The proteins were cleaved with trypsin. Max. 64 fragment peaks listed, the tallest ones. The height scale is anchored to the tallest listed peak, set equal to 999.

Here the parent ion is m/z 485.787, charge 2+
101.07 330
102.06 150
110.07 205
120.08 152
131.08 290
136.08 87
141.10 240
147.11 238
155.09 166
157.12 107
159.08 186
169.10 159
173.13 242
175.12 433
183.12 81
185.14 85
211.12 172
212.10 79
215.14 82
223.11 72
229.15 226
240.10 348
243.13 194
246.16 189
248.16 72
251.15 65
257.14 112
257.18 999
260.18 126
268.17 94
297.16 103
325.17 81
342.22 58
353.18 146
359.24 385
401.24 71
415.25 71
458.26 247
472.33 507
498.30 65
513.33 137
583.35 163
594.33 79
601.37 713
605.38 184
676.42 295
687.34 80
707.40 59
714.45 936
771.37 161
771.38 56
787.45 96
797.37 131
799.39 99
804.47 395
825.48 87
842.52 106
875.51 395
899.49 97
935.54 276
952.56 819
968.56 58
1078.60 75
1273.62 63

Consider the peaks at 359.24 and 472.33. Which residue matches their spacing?
A gap of 113.09 fits leucine or isoleucine (L/I), residue mass 113.08.

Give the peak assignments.
175.12 = y1 +R | 359.24 = y3 +LA | 472.33 = y4 +I | 601.37 = y5 +E | 714.45 = y6 +L | 583.35 = y5-H2O | 825.48 = y7-NH3 | 240.10 = b2-NH3 | 353.18 = b3-NH3 | 594.33 = b5-H2O | 707.40 = b6-H2O | 101.07 = a1 | 342.22 = a3

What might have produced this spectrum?
  QQLEILAR	99%